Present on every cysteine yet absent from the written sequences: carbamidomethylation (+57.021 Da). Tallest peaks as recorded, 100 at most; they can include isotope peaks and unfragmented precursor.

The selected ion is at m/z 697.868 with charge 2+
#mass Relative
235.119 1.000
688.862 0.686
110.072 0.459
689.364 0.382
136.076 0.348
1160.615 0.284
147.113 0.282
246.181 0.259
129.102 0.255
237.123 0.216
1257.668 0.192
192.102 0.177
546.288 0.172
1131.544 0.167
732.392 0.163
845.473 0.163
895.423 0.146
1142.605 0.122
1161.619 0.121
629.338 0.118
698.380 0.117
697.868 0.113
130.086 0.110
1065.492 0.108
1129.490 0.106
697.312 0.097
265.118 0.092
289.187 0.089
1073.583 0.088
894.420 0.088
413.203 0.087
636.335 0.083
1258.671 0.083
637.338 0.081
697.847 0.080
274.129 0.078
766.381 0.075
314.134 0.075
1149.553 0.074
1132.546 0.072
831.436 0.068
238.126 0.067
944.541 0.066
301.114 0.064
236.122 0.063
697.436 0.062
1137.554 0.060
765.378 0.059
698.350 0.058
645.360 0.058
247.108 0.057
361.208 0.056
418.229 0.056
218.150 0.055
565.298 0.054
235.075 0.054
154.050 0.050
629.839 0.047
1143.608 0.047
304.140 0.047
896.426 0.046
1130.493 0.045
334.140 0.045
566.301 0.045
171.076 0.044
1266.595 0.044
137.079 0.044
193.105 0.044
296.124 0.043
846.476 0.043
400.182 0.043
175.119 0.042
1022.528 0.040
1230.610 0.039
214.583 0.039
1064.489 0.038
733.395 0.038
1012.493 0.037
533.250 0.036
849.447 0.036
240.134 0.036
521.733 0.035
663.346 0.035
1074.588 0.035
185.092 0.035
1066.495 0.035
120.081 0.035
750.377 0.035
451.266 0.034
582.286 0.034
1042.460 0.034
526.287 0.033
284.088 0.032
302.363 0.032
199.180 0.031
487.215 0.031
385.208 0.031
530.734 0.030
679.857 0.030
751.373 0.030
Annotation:
147.113,y1 +K
246.181,y2 +V
361.208,y3 +D
546.288,y5 +GQ
645.360,y6 +V
732.392,y7 +S
845.473,y8 +L
944.541,y9 +V
1073.583,y10 +E
1160.615,y11 +S
1257.668,y12 +P
629.338,y12 2+
235.119,b2 +HP
663.346,b6
750.377,b7 +S
849.447,b8 +V
1149.553,b11 +GQD
129.102,y1-H2O
130.086,y1-NH3
1142.605,y11-H2O
304.140,b3-H2O
831.436,b8-H2O
1131.544,b11-H2O
1230.610,b12-H2O
688.862,precursor-H2O 2+
697.868,precursor 2+
185.092,PS internal
296.124,PSE-H2O internal
301.114,GQD internal
314.134,PSE internal
400.182,VGQD internal
413.203,PSEV internal
526.287,PSEVL internal
110.072,immonium H
236.122,b2 iso1
629.839,y12 2+ iso1
689.364,precursor-H2O 2+ iso1
733.395,y7 iso1
846.476,y8 iso1
1074.588,y10 iso1
1132.546,b11-H2O iso1
1143.608,y11-H2O iso1
1161.619,y11 iso1
1258.671,y12 iso1
Candidates, best first: {"HPSEVLSVGQDVK": "very high, 99%"}
Calculated mass: 1393.7201 Da
Cleavages seen: 11 of 12
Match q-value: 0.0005
Residues the ladder does not order: G9-Q10

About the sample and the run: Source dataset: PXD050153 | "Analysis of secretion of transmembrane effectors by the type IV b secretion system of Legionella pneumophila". organism=Legionella pneumophila. The study asks how transmembrane-domain effectors of Legionella pneumophila are secreted by the type IVb (Dot/Icm) secretion system. Bacterial crude membranes were separated on a sucrose density gradient into 12 fractions, and fractions were analysed by in-gel digestion and LC-MS/MS to profile effector localisation. Some inner membrane samples were urea-extracted before analysis. Peptides were produced with trypsin as the protease. Fragmentation by HCD; spectra measured on Q Exactive.